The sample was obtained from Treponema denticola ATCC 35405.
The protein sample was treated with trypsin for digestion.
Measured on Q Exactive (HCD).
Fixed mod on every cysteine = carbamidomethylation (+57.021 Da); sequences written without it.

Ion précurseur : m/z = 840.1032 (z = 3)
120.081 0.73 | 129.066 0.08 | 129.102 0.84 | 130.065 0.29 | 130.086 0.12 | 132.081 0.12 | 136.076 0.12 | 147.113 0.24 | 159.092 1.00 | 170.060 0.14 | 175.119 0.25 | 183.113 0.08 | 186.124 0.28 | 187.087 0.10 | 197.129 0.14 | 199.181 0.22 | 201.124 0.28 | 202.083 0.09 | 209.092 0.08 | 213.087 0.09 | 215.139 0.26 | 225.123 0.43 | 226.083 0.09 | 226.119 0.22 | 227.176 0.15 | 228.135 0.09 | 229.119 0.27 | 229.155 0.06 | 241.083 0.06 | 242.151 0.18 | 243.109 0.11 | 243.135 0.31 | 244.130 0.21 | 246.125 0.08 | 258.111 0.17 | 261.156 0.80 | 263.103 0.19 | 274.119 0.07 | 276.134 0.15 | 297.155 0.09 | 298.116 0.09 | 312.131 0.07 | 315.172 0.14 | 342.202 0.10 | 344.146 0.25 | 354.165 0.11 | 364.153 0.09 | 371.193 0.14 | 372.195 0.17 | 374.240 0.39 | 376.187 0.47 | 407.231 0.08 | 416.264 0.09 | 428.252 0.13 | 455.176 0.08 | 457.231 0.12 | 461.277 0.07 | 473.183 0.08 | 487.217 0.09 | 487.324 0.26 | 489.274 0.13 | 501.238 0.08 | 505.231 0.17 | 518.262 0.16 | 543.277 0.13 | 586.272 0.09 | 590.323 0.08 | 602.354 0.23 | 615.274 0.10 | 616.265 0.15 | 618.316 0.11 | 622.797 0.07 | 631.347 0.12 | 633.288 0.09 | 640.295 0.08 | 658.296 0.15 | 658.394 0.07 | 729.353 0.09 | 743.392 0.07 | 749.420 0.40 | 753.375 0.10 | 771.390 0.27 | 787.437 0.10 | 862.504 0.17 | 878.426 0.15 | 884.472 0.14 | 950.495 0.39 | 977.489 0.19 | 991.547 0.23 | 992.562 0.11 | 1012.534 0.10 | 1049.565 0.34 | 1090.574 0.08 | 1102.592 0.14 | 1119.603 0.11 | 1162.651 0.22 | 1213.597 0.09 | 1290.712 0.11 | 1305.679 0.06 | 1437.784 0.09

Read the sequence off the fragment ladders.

Precursor m/z = 840.1032, charge = 3+, neutral mass = 2517.288 Da.

y fragments, read from the C-terminus, starting with one water and one proton (19.018):
y1 147.113: +128.095 = K
y2 261.156: +114.043 = N
y3 374.240: +113.084 = L/I
y4 487.324: +113.084 = L/I
y5 602.354: +115.030 = D
y6 749.420: +147.066 = F
y7 862.504: +113.084 = L/I
y8 991.547: +129.043 = E
y9 1119.603: +128.056 = Q
y10 1305.679: +186.076 = W
Gap between the last y ion and the whole peptide (MH+): 1212.62 = an open gap

b series from the N-terminal end, starting value H+ (1.007):
b2 186.124: +185.117 = possibly G + K (order not shown)
b4 428.252: +242.128 = possibly E + L/I, or K + N (order not shown)
b5 543.277: +115.025 = D
b7 771.390: +228.113 = possibly D + L/I, or E + V, or M + P (order not shown)
b8 884.472: +113.082 = L/I
b9 1012.534: +128.062 = Q
b11 1213.597: +201.063 = possibly N + S (order not shown)

Result: <gap 185.117><gap 242.128>D<gap 228.113>LQ<gap 201.063>WQELFDLLNK, incomplete where a mass is shown. Mass does not tell L from I, so L stands for either.

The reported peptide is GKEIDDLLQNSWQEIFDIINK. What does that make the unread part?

185.117: GK, 185.116 by calculation
242.128: EI, 242.127 by calculation
228.113: DL, 228.111 by calculation
201.063: NS, 201.075 by calculation
The whole peptide comes to 2517.275 Da, against 2517.288 measured.

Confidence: secure, 99%
Fragment assignments:
| m/z | ion |
|---|---|
| 120.081 | F immonium |
| 129.102 | y1-H2O |
| 130.086 | y1-NH3 |
| 147.113 | y1 |
| 159.092 | W immonium |
| 186.124 | b2 |
| 244.130 | y2-NH3 |
| 261.156 | y2 |
| 297.155 | b3-H2O |
| 342.202 | int DLL |
| 344.146 | int IDD |
| 371.193 | int QEI |
| 374.240 | y3 |
| 376.187 | int IFD |
| 428.252 | b4 |
| 457.231 | int IDDL |
| 487.324 | y4 |
| 489.274 | int IFDI |
| 505.231 | int EIFD |
| 518.262 | int QEIF |
| 543.277 | b5 |
| 602.354 | y5 |
| 640.295 | b6-H2O |
| 743.392 | a7 |
| 749.420 | y6 |
| 753.375 | b7-H2O |
| 771.390 | b7 |
| 862.504 | y7 |
| 884.472 | b8 |
| 991.547 | y8 |
| 1012.534 | b9 |
| 1102.592 | y9-NH3 |
| 1119.603 | y9 |
| 1213.597 | b11 |
| 1305.679 | y10 |